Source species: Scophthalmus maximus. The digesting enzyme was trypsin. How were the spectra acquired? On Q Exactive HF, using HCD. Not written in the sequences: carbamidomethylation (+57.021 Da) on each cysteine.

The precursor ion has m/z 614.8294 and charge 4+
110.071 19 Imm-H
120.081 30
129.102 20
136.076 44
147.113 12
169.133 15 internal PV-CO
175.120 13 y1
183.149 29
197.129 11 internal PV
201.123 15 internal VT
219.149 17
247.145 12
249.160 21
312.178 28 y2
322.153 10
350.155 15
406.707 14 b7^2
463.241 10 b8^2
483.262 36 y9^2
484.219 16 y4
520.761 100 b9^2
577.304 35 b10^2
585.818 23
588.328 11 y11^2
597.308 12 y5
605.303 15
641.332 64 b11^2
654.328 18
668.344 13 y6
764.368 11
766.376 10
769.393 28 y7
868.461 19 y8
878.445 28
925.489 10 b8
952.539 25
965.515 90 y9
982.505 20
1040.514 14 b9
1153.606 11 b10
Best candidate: HPPHTELLDLQPLPVTALGDHR [secure]
Chemical formula: C110H174N32O32
Bond coverage: 13 of 21
Neutral mass: 2455.288 Da
Residues the ladder does not order: H1-L7, P12-L13, G19-D20